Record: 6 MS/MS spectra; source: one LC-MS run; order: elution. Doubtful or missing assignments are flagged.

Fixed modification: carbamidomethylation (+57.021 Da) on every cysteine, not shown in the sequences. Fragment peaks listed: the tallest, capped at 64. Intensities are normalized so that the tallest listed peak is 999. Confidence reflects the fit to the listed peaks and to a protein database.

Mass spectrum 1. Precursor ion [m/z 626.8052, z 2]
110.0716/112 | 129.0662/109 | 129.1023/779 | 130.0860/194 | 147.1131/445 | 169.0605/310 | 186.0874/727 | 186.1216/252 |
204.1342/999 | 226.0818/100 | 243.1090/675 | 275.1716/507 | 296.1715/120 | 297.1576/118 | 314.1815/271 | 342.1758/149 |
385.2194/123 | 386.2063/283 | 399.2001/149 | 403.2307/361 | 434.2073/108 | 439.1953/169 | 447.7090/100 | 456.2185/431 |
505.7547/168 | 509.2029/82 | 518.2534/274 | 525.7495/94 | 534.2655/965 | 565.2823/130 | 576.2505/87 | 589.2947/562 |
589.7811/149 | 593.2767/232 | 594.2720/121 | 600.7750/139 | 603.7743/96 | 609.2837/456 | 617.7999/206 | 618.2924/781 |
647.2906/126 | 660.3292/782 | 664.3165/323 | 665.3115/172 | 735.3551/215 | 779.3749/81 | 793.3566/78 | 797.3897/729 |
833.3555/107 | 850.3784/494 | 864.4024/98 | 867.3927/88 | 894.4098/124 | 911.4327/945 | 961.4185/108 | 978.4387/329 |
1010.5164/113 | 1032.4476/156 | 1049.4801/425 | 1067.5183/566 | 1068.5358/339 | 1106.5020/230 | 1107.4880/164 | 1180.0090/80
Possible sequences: {"GQGVNHAADQAGK": "almost certain"}
Mods: none
Molecular formula: C50H81N19O19
Monoisotopic mass: 1251.5956 Da
Error: +0.2 ppm
Organism: Homo sapiens
Fragment assignments: y2 204.13, y11 2+ 534.27, y9 911.43, y7 660.33, prec-NH3 2+ 618.29, y1-H2O 129.10, y8 797.39, b2 186.09, b3 243.11, y11 1067.52, y6 589.29, y3 275.17, b9 850.38, y1 147.11, b5 456.22, b11 1049.48, y4 403.23, b10 978.44, b7 664.32, b2-NH3 169.06, y4-NH3 386.21, y5 518.25, a4 314.18, b6 593.28, b12 1106.50, b8 735.36, prec-H2O 2+ 617.80, y1-NH3 130.09, b5-NH3 439.20, y10 2+ 505.75, b11-NH3 1032.45, y8 2+ 399.20, b4 342.18, y12-NH3 2+ 589.78, a6 565.28, b7-NH3 647.29, y9-NH3 894.41, y4-H2O 385.22, imm H 110.07, int. AG 129.07, b10-NH3 961.42, b9-NH3 833.36, y9-NH3 2+ 447.71, b3-NH3 226.08, y11-NH3 2+ 525.75, b6-NH3 576.25, y8-H2O 779.37

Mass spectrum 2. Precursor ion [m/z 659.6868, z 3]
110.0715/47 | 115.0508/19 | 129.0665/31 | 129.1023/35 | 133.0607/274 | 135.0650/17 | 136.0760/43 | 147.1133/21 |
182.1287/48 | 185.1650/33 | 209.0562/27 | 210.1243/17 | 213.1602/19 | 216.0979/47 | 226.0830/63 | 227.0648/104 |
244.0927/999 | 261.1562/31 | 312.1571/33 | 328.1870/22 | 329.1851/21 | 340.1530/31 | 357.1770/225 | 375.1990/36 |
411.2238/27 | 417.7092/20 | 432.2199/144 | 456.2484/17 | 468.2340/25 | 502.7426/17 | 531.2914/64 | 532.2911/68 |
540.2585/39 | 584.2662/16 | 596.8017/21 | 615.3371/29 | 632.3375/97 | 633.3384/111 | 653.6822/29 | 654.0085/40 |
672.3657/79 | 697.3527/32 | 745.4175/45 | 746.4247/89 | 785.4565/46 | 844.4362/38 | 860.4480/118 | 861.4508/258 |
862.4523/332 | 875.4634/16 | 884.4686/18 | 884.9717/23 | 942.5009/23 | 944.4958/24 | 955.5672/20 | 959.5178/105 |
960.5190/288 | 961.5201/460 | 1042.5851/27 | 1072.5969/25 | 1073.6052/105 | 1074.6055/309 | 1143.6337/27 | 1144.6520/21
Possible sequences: {"QVSAS(-h2o)ELHTSGILGPETLR": "less likely", "QVSASE(-h2o)LHTSGILGPETLR": "less likely", "QVS(-h2o)ASELHTSGILGPETLR": "less likely"}
Fragment assignments, taking the likeliest candidate: y12-NH3 2+ 632.34, y6 672.37, imm H 110.07, y7 785.46, prec-NH3 3+ 654.01, b11 2+ 540.26, b7 697.35, y5 615.34, prec-H2O 3+ 653.68, y11 1143.63, y10 1042.59, b9 2+ 468.23, b12 2+ 596.80, b8 2+ 417.71, y9 955.57, b2-H2O 210.12, b10-H2O 2+ 502.74, y17 2+ 875.46, b6 584.27

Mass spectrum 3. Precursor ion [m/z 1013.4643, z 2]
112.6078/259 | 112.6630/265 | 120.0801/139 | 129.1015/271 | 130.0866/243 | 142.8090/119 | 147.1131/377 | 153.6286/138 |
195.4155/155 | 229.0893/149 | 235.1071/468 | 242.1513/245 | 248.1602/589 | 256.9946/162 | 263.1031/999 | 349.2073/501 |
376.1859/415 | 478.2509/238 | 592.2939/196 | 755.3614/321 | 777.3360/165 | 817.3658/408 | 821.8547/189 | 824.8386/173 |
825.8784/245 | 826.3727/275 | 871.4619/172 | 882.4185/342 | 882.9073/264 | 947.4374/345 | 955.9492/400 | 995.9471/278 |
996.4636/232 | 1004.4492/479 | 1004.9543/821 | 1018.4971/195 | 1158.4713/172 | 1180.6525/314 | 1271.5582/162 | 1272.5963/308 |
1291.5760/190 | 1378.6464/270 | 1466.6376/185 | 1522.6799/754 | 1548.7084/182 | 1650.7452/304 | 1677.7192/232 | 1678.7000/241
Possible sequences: no peptide assigned

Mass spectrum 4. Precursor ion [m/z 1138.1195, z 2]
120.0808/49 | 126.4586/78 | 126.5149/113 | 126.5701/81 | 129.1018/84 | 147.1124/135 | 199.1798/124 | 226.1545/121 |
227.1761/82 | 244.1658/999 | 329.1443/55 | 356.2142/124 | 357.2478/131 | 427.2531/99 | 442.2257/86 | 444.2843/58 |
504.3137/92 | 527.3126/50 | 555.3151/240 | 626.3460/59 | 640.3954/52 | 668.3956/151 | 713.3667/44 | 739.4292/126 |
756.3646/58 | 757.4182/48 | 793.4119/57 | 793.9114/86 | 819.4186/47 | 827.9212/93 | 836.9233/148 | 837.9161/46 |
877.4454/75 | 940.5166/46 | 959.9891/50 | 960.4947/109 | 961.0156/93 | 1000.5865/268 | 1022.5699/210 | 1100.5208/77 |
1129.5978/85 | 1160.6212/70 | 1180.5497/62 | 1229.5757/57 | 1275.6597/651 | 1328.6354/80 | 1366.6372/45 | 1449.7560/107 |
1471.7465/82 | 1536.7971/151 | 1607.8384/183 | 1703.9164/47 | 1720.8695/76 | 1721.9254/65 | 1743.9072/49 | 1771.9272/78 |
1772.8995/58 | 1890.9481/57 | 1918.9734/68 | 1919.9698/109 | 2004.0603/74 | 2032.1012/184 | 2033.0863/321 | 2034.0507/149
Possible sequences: {"LLEAQIASGGVVDPVNSVFLPK, carrying a sodium ion in place of a proton (+21.982 Da) at an undetermined site": "highly likely"}
Organism: Homo sapiens
Fragment assignments: y2 244.17, b13 1275.66, y9 1000.59, b5 555.32, b11-NH3 1022.57, b20 2032.10, y16 1607.84, b6 668.40, y15 1536.80, y1 147.11, y3 357.25, b7 739.43, b3 356.21, a2 199.18, y2-H2O 226.15, b19 isotope 1919.97, y19 2+ 960.49, y14 1449.76, b4 427.25, y4 504.31, int. LEAQ 442.23, prec-NH3 2+ 1129.60, y1-H2O 129.10, b2 227.18, b18 1771.93, a20 2004.06, b19 1918.97, int. EAQ 329.14, imm F 120.08, y17-NH3 1703.92, b10 940.52

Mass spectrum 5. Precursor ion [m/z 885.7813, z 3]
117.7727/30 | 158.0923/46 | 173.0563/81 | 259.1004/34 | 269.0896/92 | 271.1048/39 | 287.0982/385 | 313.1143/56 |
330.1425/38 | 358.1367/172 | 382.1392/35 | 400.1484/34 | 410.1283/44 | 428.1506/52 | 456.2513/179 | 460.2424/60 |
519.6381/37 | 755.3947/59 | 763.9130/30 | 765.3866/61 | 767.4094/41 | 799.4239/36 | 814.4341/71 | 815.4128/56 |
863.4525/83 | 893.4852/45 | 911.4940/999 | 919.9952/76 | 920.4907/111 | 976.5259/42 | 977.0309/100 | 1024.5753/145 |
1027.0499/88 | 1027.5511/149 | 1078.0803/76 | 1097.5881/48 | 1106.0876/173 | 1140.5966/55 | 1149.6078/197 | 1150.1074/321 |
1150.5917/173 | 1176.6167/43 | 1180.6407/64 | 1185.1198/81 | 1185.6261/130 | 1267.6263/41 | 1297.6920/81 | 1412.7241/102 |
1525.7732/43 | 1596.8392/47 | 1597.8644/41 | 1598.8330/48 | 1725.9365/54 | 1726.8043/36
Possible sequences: {"DGNASGTTLLEALDCILPPTRPTDK": "almost certain"}
Mods: only the fixed ones
Molecular formula: C112H187N31O41S
Monoisotopic mass: 2654.3221 Da
Error: -0.0 ppm
Fragment assignments: y8 911.49, b3 287.10, y21 2+ isotope 1150.11, y21 2+ 1149.61, y8 2+ 456.25, y20 2+ 1106.09, b4 358.14, y18 2+ isotope 1027.55, y9 1024.58, y22 2+ isotope 1185.63, y16 2+ isotope 920.49, y12 1412.72, b3-H2O 269.09, y18 2+ 1027.05, y15 2+ 863.45, b2 173.06, y11 1297.69, y22 2+ 1185.12, y16 2+ 920.00, y7 814.43, y4 460.24, y21-H2O 2+ 1140.60, y20-NH3 2+ 1097.59, y14 1596.84, y8-H2O 893.49, y22-NH3 2+ 1176.62, y17 2+ 976.53, a4 330.14, b17-H2O 1726.80, a3 259.10

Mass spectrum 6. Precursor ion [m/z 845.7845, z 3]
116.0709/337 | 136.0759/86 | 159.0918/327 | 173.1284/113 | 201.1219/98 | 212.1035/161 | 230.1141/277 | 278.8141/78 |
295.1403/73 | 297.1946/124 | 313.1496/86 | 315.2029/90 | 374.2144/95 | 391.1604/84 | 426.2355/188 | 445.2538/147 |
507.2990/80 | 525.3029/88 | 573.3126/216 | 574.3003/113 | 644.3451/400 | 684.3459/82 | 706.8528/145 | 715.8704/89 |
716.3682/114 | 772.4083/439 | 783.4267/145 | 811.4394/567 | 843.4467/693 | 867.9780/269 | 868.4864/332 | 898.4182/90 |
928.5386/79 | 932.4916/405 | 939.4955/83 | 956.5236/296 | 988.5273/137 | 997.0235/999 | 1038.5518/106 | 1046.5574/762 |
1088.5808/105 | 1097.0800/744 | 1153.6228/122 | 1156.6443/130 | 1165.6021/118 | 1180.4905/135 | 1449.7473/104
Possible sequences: unassigned

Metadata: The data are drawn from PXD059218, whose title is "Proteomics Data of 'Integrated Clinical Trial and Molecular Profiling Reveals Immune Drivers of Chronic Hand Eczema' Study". The sample was prepared from Homo sapiens. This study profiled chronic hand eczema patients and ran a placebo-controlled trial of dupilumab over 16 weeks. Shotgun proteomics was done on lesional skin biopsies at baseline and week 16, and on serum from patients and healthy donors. 4-mm lesional hand skin biopsies (or serum); trypsin digestion; label-free shotgun LC-MS/MS on an Orbitrap Exploris 480. Sample details: material: skin. Protein cleavage by trypsin. Mass spectrometer: Orbitrap Exploris 480. Fragmentation method: HCD.